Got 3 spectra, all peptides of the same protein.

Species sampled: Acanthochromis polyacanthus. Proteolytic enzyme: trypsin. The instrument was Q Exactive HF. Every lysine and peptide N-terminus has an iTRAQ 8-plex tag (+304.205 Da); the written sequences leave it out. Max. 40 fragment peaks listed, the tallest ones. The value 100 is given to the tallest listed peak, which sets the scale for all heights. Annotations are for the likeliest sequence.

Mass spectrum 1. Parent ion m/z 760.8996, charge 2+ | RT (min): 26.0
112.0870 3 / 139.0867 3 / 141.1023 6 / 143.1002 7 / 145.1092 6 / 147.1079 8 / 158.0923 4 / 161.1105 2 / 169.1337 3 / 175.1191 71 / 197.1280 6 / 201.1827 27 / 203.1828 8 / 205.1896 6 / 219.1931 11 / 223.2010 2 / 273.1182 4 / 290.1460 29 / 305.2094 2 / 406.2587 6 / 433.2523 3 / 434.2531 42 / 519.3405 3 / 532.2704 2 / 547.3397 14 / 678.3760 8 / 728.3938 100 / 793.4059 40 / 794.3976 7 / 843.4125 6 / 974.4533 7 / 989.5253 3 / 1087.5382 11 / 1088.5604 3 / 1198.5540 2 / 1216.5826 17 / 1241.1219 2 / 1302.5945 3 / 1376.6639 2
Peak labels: y6 at 728.3938; y1 at 175.1191; b1 at 434.2531; b4 at 793.4059; y2 at 290.1460; b2 at 547.3397; y9 at 1087.5382; b3 at 678.3760; y8 at 974.4533; int(PV) at 197.1280; a1 at 406.2587; y7 at 843.4125; y1-NH3 at 158.0923; y2-NH3 at 273.1182; imm(R-NH3) at 112.0870; int(PV-CO) at 169.1337; b6 at 989.5253; a2 at 519.3405; whole tag at 305.2094; y4 at 532.2704
Sequences that fit:
1. ELMDPVIEDR	99%

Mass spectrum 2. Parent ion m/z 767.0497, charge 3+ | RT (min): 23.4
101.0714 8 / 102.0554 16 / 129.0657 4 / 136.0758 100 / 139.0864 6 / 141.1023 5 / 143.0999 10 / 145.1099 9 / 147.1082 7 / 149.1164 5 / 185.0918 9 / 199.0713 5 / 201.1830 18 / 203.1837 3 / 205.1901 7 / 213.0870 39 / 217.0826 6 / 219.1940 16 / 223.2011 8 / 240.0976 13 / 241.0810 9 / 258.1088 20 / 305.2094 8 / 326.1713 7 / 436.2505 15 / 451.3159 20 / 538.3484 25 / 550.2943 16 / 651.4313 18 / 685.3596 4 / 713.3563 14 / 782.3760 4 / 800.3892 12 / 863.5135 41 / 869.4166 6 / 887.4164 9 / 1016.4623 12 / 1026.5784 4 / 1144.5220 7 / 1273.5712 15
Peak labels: imm(Y) at 136.0758; y5 at 863.5135; int(PD) at 213.0870; y2 at 538.3484; int(EQ) at 258.1088; y1 at 451.3159; y3 at 651.4313; imm(E) at 102.0554; b2 at 550.2943; b8 at 1273.5712; b1 at 436.2505; b3 at 713.3563; int(EQ-H2O) at 240.0976; b6 at 1016.4623; b4 at 800.3892; b5 at 887.4164; int(PD-CO) at 185.0918; imm(Q) at 101.0714; whole tag at 305.2094; b7 at 1144.5220; int(PDL) at 326.1713; int(SE) at 217.0826; b5-H2O at 869.4166; int(SE-H2O) at 199.0713; a3 at 685.3596; y6 at 1026.5784; b4-H2O at 782.3760
Sequences that fit:
1. MNYSSEQEYPDLSK	99%

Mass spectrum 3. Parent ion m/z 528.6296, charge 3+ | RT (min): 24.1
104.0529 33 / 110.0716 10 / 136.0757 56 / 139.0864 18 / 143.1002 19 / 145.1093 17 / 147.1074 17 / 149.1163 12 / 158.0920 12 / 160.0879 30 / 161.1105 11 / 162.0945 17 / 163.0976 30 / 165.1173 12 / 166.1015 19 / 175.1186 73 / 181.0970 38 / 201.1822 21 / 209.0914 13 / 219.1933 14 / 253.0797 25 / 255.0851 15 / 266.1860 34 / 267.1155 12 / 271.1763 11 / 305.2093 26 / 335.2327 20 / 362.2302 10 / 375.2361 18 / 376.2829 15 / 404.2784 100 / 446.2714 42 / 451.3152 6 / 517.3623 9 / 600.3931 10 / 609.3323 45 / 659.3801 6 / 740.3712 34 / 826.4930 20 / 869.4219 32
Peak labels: b1 at 404.2784; y1 at 175.1186; imm(Y) at 136.0757; y5 at 609.3323; y4 at 446.2714; y6 at 740.3712; imm(M) at 104.0529; y7 at 869.4219; whole tag at 305.2093; b5-H2O at 826.4930; y3 at 375.2361; a1 at 376.2829; y1-NH3 at 158.0920; y2-NH3 at 271.1763; b3-H2O at 600.3931; b2 at 517.3623
Sequences that fit:
1. VLTPEMYASLR	99%

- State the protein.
  creatine kinase (CKB, A0A3Q1GAZ8).

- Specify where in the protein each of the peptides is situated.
  MNYSSEQEYPDLSK (12-25), VLTPEMYASLR (33-43), ELMDPVIEDR (87-96).

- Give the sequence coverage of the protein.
  9% coverage, from 35 of 381 residues.